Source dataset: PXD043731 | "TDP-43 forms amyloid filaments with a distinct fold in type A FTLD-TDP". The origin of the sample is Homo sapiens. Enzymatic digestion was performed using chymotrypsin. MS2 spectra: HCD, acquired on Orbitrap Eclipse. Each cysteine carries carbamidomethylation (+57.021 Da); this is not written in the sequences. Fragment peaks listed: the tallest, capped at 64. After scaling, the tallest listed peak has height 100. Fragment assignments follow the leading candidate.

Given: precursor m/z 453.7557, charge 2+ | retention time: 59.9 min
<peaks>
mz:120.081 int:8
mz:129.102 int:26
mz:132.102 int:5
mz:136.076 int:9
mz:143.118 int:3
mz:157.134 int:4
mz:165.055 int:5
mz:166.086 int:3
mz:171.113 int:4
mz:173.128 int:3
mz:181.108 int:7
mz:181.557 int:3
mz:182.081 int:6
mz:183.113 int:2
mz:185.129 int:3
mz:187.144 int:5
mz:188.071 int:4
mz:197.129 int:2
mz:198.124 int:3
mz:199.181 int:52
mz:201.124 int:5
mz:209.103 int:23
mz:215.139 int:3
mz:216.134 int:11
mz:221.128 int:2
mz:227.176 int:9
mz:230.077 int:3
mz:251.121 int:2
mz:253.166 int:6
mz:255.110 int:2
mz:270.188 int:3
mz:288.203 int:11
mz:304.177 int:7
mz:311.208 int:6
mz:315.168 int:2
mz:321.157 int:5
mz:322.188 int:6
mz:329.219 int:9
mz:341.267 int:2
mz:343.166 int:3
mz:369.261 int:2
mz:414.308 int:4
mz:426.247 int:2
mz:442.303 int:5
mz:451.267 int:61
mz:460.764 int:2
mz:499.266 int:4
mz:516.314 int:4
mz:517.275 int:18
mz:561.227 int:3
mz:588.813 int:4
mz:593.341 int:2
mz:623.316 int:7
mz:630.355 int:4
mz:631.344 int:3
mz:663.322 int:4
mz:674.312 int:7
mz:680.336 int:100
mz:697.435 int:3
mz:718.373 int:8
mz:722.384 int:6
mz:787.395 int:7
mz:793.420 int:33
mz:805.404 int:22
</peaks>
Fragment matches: y1 182.081 | y3 451.267 | y5 623.316 | y6 680.336 | y7 793.420 | b2 227.176 | y2-NH3 321.157 | a2 199.181 | int. LG-CO 143.118 | int. LG 171.113 | int. GGD 230.077 | imm Y 136.076
Best candidate: LLGGDLRY
Match probability: 0.99
Mass error: -0.2 ppm
Share of listed intensity explained: 49%
Order taken from the database: G4-D5, L6-R7